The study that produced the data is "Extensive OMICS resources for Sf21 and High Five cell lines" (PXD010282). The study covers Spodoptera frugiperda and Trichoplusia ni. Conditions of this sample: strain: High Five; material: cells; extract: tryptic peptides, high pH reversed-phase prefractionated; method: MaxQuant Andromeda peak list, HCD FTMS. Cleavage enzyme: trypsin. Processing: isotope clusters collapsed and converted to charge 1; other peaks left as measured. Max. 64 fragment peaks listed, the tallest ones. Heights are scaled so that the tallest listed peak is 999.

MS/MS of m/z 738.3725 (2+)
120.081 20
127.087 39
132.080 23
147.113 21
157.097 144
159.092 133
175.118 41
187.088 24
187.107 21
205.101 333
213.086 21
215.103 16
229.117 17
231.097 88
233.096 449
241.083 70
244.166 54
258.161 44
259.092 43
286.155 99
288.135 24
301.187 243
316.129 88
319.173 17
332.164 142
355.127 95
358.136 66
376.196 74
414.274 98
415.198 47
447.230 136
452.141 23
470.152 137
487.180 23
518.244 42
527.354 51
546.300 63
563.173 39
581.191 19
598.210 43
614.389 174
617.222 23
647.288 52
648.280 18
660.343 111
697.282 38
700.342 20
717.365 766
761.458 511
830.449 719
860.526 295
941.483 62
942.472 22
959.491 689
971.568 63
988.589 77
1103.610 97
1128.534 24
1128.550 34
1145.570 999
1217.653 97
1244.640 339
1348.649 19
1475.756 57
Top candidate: EENDQVFSLIGPK
Chance of being right: 0.99
Modified residues: none
Theoretical neutral mass: 1474.7304 Da
Error: +0.0 ppm
Bond coverage: 11 of 12
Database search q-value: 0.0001
Measured neutral mass: 1474.730 Da
Marked peaks: 120.081 Imm-F, 147.113 y1, 231.097 a2, 241.083 b2-H2O, 244.166 y2, 259.092 b2, 301.187 y3, 355.127 b3-H2O, 358.136 internal NDQ, 414.274 y4, 470.152 b4-H2O, 487.180 internal ENDQ, 527.354 y5, 598.210 b5-H2O, 614.389 y6, 697.282 b6-H2O, 761.458 y7, 860.526 y8, 988.589 y9, 1103.610 y10, 1217.653 y11